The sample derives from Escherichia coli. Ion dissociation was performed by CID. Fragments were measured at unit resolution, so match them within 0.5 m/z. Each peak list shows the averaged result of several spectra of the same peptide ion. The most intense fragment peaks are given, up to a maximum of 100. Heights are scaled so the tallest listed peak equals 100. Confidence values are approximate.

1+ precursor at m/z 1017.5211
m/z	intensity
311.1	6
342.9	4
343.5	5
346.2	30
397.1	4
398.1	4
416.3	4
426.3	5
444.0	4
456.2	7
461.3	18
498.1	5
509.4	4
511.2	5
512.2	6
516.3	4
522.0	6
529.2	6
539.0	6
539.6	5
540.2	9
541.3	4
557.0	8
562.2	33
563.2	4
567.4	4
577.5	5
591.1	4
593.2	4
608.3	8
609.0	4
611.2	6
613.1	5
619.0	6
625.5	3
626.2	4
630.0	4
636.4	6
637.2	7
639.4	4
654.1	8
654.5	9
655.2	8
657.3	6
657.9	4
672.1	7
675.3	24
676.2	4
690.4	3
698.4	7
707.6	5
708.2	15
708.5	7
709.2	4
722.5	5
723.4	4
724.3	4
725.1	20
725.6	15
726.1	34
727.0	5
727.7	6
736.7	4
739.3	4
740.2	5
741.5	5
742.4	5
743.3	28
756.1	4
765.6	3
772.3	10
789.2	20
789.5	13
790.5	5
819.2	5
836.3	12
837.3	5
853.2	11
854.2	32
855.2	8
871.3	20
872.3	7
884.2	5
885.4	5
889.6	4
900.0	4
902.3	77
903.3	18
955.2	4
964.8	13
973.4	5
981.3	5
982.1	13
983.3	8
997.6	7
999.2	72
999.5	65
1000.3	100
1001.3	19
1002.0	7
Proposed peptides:
  DLNLTDAQK, probability 0.99
Modified residues: none
Formula: C42H72N12O17
Monoisotopic mass: 1016.5138 Da
Protein match: Periplasmic chaperone Spy (spy, P77754)
Species: Escherichia coli
Residues the ladder does not order: none
Identified fragments: y8 = 902.3, precursor-18 = 999.5, y5 = 562.2, y3 = 346.2, b7 = 743.3, y6 = 675.3, b7-18 = 725.1, b8 = 871.3, y7 = 789.2, y4 = 461.3, y8 isotope = 903.3, b8-18 = 853.2, y7-17 = 772.3, b8 isotope = 872.3, y5 isotope = 563.2, y6 isotope = 676.2